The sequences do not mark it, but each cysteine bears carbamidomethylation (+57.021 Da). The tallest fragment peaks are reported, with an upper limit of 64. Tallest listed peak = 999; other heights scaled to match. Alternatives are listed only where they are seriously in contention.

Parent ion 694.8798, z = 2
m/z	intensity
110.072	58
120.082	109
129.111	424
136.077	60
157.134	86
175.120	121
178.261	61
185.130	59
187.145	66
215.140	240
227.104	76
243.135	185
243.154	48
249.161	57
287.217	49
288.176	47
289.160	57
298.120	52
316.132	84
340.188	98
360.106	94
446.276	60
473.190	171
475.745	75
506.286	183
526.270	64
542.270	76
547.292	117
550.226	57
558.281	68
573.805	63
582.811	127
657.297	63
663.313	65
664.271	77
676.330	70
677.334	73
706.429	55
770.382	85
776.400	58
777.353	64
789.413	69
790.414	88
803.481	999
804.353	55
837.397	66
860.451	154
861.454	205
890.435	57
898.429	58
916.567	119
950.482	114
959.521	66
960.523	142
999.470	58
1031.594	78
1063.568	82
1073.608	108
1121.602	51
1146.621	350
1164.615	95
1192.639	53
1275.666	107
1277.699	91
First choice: IEDDLPFLSALR
How sure: 0.99
Modified residues: none | Molecular formula: C63H101N15O20 | Theoretical neutral mass: 1387.7347 Da | Share of listed intensity explained: 38% | Cleavages seen: 8 of 11 | Measured neutral mass: 1387.745 Da | Order not shown by the fragments: F7-L8, S9-L11
Labelled peaks:
110.072	58	none
120.082	109	immonium F
129.111	424	none
136.077	60	none
157.134	86	none
175.120	121	y1
178.261	61	none
185.130	59	none
187.145	66	none
215.140	240	a2
227.104	76	none
243.135	185	b2
243.154	48	none
249.161	57	none
287.217	49	none
288.176	47	none
289.160	57	none
298.120	52	none
316.132	84	none
340.188	98	none
360.106	94	int(EDD)
446.276	60	y4
473.190	171	b4
475.745	75	none
506.286	183	none
526.270	64	none
542.270	76	none
547.292	117	none
550.226	57	none
558.281	68	none
573.805	63	none
582.811	127	none
657.297	63	none
663.313	65	none
664.271	77	none
676.330	70	none
677.334	73	none
706.429	55	y6
770.382	85	none
776.400	58	none
777.353	64	none
789.413	69	none
790.414	88	none
803.481	999	y7
804.353	55	none
837.397	66	none
860.451	154	none
861.454	205	none
890.435	57	none
898.429	58	none
916.567	119	y8
950.482	114	none
959.521	66	none
960.523	142	none
999.470	58	none
1031.594	78	y9
1063.568	82	none
1073.608	108	none
1121.602	51	none
1146.621	350	y10
1164.615	95	none
1192.639	53	none
1275.666	107	y11
1277.699	91	none
Likely interfering peptide: EWLVALIESDGR/2 at m/z 694.37, with b2 316.132, y6 676.330, y7 789.413, y8 860.451, y9 959.521

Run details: The sample is from Rhizobium etli CFN 42. The peptides result from digestion with trypsin. The peptide ions were fragmented by HCD; the mass spectrometer was LTQ.